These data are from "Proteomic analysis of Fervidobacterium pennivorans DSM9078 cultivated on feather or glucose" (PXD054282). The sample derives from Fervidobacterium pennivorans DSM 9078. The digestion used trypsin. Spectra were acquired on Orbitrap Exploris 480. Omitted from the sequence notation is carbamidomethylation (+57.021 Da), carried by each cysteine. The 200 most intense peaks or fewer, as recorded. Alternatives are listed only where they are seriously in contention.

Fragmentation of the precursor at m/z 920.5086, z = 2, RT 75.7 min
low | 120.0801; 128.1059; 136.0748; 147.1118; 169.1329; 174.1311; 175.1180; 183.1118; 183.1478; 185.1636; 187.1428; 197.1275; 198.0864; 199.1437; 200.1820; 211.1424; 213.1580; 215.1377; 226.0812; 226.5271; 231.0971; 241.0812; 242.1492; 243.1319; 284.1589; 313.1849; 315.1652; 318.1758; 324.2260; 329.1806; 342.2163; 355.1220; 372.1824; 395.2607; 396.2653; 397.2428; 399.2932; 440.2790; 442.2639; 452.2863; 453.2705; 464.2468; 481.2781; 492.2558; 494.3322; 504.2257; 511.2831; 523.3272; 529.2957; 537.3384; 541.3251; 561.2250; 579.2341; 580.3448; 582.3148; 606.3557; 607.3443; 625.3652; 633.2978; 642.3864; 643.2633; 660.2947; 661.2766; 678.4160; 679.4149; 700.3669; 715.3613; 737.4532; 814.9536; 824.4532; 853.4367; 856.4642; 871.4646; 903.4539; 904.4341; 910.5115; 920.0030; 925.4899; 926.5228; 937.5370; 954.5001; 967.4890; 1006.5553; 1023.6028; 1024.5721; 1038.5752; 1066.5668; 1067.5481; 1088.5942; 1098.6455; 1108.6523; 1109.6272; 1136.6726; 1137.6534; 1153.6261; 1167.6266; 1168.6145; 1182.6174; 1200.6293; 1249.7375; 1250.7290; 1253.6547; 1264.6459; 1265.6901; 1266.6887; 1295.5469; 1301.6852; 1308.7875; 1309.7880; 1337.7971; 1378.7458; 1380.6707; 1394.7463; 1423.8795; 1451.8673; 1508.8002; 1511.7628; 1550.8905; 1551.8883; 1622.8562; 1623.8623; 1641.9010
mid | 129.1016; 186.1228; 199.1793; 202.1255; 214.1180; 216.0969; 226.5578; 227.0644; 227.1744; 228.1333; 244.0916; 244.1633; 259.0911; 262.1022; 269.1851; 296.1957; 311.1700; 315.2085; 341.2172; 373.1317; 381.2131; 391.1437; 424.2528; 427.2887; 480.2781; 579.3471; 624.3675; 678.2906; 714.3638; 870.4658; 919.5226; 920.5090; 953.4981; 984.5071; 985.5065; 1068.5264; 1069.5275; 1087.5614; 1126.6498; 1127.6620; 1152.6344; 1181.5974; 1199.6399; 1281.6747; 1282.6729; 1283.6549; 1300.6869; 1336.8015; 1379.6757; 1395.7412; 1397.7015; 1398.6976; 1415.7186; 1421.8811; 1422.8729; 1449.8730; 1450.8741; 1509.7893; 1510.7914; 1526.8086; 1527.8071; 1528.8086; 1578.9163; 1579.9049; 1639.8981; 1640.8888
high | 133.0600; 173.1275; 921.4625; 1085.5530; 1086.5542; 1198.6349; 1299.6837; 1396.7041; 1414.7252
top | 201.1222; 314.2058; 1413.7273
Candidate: TVLINTITNRPLIEEN
Assignment confidence: confident, 99%
Precursor mass error: -4.1 ppm | Share of listed intensity explained: 73% | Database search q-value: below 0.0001 | Taxon: Fervidobacterium pennivorans | Observed mass: 1839.003 Da
Marked peaks: y_1 at 133.0600, y_2 at 262.1022, y_3 at 391.1437, y_4 at 504.2257, y_6 at 714.3638, y_7 at 870.4658, y_8 at 984.5071, y_9 at 1085.5530, y_10 at 1198.6349, y_11 at 1299.6837, y_12 at 1413.7273, y_13 at 1526.8086, y_14 at 1639.8981, b_2 at 201.1222, b_3 at 314.2058, b_4 at 427.2887, b_10 at 1126.6498, b_13 at 1449.8730, b_14 at 1578.9163, y_2-H2O at 244.0916, y_3-H2O at 373.1317, y_7-NH3 at 853.4367, y_9-H2O at 1067.5481, y_9-NH3 at 1068.5264, y_11-H2O at 1281.6747, y_12-NH3 at 1396.7041, y_13-H2O at 1508.8002, y_13-NH3 at 1509.7893, y_14-NH3 at 1622.8562, b_2-H2O at 183.1118, b_3-H2O at 296.1957, b_6-H2O at 624.3675, b_7-H2O at 737.4532, b_10-H2O at 1108.6523, b_10-NH3 at 1109.6272, a_2 at 173.1275, a_4 at 399.2932, a_13 at 1421.8811, parent++ at 920.5090, PL-CO internal at 183.1478, VL-CO internal at 185.1636, TI-CO internal at 187.1428, TI-H2O internal at 197.1275, NT-H2O internal at 198.0864, LI-CO internal at 199.1793, PL internal at 211.1424, VL internal at 213.1580, TI internal at 215.1377, NT internal at 216.0969, LI internal at 227.1744, IN internal at 228.1333, EE-CO internal at 231.0971, EE-H2O internal at 241.0812, IE internal at 243.1319, EE internal at 259.0911, INT-H2O internal at 311.1700, PLI internal at 324.2260, INT internal at 329.1806, LIN internal at 341.2172, LINT internal at 442.2639, PLIE internal at 453.2705, PLIEE internal at 582.3148, a_2 isotope at 174.1311, LI-CO internal isotope at 200.1820, b_2 isotope at 202.1255, b_3 isotope at 315.2085, b_6-H2O isotope at 625.3652, y_6 isotope at 715.3613, y_7 isotope at 871.4646, y_8 isotope at 985.5065, y_9-NH3 isotope at 1069.5275, y_9 isotope at 1086.5542, y_9 2nd isotope at 1087.5614, b_10 isotope at 1127.6620, y_10 isotope at 1199.6399, y_11-H2O isotope at 1282.6729, y_11 isotope at 1300.6869, y_11 2nd isotope at 1301.6852, y_12-NH3 isotope at 1397.7015, y_12-NH3 2nd isotope at 1398.6976, y_12 isotope at 1414.7252, y_12 2nd isotope at 1415.7186, a_13 isotope at 1422.8729, a_13 2nd isotope at 1423.8795, b_13 isotope at 1450.8741, b_13 2nd isotope at 1451.8673, y_13-NH3 isotope at 1510.7914, y_13 isotope at 1527.8071, y_13 2nd isotope at 1528.8086, y_14-NH3 isotope at 1623.8623, y_14 isotope at 1640.8888, y_14 2nd isotope at 1641.9010